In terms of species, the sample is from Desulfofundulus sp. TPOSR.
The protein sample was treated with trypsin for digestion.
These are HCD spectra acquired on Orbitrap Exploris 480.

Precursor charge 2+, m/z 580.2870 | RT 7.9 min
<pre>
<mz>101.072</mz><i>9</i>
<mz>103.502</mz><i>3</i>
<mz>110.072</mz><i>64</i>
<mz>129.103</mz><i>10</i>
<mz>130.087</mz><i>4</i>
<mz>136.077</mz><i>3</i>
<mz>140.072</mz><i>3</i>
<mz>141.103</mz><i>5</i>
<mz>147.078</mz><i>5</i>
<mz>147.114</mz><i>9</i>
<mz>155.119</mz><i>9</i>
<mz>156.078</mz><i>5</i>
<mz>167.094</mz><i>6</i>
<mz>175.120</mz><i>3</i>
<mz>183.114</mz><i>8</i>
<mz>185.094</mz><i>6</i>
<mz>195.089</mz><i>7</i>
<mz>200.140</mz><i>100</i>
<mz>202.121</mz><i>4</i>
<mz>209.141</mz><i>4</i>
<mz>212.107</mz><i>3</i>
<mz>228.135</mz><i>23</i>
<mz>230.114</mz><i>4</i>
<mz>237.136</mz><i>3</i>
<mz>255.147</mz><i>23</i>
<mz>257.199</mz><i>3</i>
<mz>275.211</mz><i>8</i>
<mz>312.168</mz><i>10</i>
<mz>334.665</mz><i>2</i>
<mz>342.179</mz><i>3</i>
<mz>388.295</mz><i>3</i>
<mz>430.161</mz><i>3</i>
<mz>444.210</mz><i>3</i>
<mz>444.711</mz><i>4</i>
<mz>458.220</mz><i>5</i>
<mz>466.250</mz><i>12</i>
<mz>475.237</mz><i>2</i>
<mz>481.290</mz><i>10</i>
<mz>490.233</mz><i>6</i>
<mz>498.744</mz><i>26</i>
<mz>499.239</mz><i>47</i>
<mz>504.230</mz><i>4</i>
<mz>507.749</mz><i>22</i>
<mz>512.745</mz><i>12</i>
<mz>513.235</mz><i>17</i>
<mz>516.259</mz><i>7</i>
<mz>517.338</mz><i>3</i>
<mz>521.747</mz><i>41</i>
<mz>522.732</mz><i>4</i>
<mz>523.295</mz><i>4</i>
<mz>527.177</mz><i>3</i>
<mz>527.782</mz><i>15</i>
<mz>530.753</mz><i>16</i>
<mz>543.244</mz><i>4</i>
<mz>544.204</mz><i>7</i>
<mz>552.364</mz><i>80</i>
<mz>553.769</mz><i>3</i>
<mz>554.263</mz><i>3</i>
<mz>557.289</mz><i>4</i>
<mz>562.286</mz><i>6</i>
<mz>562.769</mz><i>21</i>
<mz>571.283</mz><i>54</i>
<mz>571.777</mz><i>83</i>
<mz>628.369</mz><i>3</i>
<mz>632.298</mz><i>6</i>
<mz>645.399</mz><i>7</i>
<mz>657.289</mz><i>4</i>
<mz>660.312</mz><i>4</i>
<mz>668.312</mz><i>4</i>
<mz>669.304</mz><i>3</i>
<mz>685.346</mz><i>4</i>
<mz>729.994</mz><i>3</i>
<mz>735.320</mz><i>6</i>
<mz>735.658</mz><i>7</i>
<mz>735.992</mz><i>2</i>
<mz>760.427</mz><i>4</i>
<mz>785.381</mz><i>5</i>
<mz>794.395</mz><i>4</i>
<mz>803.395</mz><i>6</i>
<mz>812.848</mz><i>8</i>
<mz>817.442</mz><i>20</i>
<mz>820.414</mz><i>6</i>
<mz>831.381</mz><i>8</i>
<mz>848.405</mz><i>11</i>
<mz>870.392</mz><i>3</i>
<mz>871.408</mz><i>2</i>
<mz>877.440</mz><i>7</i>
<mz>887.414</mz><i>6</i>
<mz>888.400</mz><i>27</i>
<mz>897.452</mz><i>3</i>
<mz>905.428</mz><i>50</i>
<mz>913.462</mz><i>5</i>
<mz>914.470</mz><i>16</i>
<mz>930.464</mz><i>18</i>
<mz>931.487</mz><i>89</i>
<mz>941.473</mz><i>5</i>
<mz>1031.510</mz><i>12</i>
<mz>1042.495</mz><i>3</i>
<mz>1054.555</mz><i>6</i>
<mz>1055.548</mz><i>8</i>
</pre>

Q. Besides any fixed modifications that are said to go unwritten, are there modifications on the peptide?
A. Negative.

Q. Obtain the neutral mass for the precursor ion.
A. In daltons, 1158.559, from (m/z − 1.00728) × 2.

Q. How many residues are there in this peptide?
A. 11 amino acid residues.

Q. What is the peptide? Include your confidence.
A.
#1 QTGGRGQYGHV | confident, 99%

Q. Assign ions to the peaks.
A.
255.147 y2 +HV
312.168 y3 +G
475.237 y4 +Y
660.312 y6 +GQ
930.464 y9 +GGR
1031.510 y10 +T
516.259 y10++
230.114 b2 +QT
557.289 b6
685.346 b7 +Q
848.405 b8 +Y
905.428 b9 +G
1042.495 b10 +H
521.747 b10++
237.136 y2-H2O
507.749 y10-NH3++
212.107 b2-H2O
668.312 b7-NH3
334.665 b7-NH3++
831.381 b8-NH3
887.414 b9-H2O
888.400 b9-NH3
444.210 b9-H2O++
444.711 b9-NH3++
512.745 b10-H2O++
513.235 b10-NH3++
101.072 a1
202.121 a2
820.414 a8
877.440 a9
571.283 parent-H2O++
571.777 parent-NH3++
167.094 internal GH-CO
195.089 internal GH
110.072 Imm-H
136.077 Imm-Y

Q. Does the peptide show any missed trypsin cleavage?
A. Missed sites: 1, after R5.

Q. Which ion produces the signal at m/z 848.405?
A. The ion at m/z 848.405 is b8, corresponding to the first 8 residues (QTGGRGQY), charge 1+.

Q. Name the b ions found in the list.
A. b2, b6, b7, b8, b9 and b10.

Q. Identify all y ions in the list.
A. y2, y3, y4, y6, y9 and y10.